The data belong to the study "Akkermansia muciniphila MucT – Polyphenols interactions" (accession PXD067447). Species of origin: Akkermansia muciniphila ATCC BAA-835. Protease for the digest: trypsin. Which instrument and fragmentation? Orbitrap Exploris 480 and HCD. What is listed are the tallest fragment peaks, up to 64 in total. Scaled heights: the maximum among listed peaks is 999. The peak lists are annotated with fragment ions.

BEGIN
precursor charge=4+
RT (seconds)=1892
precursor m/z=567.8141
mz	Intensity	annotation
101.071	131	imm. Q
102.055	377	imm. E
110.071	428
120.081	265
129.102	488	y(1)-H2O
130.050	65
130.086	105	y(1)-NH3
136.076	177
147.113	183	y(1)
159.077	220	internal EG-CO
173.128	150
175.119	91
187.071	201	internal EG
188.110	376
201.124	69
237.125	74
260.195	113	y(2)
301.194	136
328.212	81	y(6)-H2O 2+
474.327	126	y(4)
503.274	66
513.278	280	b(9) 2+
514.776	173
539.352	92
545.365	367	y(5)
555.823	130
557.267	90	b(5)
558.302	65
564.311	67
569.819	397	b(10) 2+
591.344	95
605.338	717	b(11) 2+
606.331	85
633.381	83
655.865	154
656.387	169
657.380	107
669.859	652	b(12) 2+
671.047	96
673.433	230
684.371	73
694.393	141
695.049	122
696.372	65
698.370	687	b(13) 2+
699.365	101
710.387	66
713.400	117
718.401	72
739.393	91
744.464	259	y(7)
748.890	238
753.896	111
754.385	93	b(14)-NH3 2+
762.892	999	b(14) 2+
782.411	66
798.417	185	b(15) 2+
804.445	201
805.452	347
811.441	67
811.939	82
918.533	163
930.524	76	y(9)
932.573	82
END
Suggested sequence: RAEAEAIRQLAEGEAQATLLK
Confidence: firm, 99%
Modifications: none | Molecular formula: C96H166N30O33 | Monoisotopic mass: 2267.2234 Da | Share of listed intensity explained: 55% | Protein match: Band 7 protein (Amuc_0578, B2UPD8) | Protein positions: 338-358 | Taxon: Akkermansia muciniphila